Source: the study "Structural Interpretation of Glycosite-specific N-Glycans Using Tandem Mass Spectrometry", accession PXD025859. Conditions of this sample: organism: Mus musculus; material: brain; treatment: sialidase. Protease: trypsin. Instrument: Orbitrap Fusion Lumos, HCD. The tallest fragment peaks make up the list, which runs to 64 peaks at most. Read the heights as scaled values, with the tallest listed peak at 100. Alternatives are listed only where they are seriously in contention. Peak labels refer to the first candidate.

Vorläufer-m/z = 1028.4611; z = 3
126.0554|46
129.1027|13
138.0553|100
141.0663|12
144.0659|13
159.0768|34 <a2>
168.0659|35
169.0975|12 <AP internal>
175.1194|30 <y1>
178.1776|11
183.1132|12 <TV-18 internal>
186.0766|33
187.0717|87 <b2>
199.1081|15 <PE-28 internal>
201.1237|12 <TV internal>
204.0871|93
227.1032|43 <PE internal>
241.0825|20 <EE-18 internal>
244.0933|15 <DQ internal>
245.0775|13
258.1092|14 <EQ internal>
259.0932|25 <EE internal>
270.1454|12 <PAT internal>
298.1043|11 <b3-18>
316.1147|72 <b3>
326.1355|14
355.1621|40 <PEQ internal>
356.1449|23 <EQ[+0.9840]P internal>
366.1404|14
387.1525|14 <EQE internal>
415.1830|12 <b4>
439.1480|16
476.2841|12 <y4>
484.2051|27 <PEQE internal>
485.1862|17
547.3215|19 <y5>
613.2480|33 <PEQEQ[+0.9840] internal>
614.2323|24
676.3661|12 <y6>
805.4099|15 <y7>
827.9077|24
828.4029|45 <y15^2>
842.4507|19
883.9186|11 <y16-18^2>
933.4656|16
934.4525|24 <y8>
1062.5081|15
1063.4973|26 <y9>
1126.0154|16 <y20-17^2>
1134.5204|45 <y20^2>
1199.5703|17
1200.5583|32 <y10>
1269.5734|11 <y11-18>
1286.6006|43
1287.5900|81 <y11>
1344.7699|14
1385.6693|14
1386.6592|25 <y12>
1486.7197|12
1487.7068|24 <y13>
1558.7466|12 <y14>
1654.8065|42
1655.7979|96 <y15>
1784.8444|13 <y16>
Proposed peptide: GEEVDQSAPEQEQ[+0.9840]PATVSHEEEQ[+0.9840]ASTIR, moderate, 70%; else GEEVDQSAPEQ[+0.9840]EQPATVSHEEEQ[+0.9840]ASTIR, very low, 25%
Localization is not certain.
Measured neutral mass: 3082.361 Da